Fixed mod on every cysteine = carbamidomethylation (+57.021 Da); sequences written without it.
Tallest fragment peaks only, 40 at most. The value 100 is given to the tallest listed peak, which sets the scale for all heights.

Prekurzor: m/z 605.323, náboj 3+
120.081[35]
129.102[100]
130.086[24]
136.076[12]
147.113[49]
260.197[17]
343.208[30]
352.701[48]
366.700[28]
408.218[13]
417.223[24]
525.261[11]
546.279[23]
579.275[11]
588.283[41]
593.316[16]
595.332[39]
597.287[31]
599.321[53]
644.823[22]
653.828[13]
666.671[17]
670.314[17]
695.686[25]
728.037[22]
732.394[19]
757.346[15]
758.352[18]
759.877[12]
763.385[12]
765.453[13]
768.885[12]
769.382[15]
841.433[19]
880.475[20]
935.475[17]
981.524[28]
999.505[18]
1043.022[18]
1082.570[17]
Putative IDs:
1. NGRPIGHTTDGSIFTLK 99%
Elemental formula: C79H128N24O25; Theoretical neutral mass: 1812.9482 Da; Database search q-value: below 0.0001; Protein match: Ig-like domain-containing protein (A0A8C4DTG4); Species: Dicentrarchus labrax; Residues the ladder does not order: N1-G6, G11-S12, F14-T15
Peak labels: {"147.11": "y1", "260.20": "y2", "765.45": "y7", "880.48": "y8", "981.52": "y9", "1082.57": "y10", "595.33": "b6", "732.39": "b7", "366.70": "b7(2+)", "417.22": "b8(2+)", "525.26": "b10(2+)", "597.29": "b12(2+)", "653.83": "b13(2+)", "129.10": "y1-H2O", "130.09": "y1-NH3", "408.22": "b8-H2O(2+)", "588.28": "b12-H2O(2+)", "644.82": "b13-H2O(2+)", "768.89": "b15-H2O(2+)", "769.38": "b15-NH3(2+)", "599.32": "parent-H2O(3+)", "120.08": "immonium F"}

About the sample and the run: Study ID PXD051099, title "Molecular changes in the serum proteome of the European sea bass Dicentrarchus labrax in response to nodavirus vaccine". The sample was taken from Dicentrarchus labrax. Sample conditions: material: blood serum. Protease used: trypsin. Analysis was carried out on Orbitrap Exploris 480.